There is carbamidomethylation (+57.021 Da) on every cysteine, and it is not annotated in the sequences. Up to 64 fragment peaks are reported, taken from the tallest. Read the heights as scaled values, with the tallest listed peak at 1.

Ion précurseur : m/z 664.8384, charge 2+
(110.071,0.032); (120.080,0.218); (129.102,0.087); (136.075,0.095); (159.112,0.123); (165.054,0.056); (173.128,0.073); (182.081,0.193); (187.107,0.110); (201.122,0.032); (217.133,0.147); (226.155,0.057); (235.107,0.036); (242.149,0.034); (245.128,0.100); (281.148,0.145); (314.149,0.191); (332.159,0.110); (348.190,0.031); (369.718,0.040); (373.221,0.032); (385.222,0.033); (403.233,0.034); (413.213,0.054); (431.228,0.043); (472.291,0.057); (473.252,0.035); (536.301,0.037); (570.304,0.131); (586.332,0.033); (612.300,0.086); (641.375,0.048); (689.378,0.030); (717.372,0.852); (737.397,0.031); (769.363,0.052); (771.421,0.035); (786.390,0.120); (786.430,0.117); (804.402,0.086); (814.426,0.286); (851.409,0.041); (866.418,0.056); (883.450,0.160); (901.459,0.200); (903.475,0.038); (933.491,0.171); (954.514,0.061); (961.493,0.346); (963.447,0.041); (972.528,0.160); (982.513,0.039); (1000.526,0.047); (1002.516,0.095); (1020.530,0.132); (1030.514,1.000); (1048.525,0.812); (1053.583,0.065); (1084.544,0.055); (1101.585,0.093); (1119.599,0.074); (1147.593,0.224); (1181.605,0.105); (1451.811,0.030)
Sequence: FPKVGGMPFSVY
Confidence: 99%
Mods: none
Elemental formula: C65H93N13O15S
Calculated mass: 1327.6635 Da
Intensity explained: 73%
Bonds covered: 10 of 11
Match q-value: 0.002
Measured neutral mass: 1327.662 Da
Stretches of unproven order: none
Assigned peaks:
y1: 182.081
y2: 281.148
y5: 612.300
y10: 1084.544
y11: 1181.605
b2: 245.128
b3: 373.221
b4: 472.291
b6: 586.332
b7: 717.372
b8: 814.426
b9: 961.493
b10: 1048.525
b11: 1147.593
b10-H2O: 1030.514
a2: 217.133
a7: 689.378
a8: 786.430
a10: 1020.530
a11: 1119.599
internal-SV-CO: 159.112
internal-SV: 187.107
internal-PK: 226.155
internal-FS: 235.107
internal-PFS-H2O: 314.149
internal-PFS: 332.159
internal-PFSV: 431.228
internal-PKVGGM: 570.304
Imm-F: 120.080
Imm-Y: 136.075

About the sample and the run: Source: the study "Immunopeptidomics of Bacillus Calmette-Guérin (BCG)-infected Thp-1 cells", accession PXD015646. The sample: organism: Homo sapiens infected with Mycobacterium bovis BCG; strain: THP-1; material: macrophage-like cells (PMA-differentiated); treatment: infection with BCG-GFP; extract: HLA class I-bound peptides (W6/32 immunoprecipitation); fraction: pooled even HPLC fractions. Digestion: none; peptides measured without protease treatment. Spectra were acquired on Orbitrap Fusion Lumos.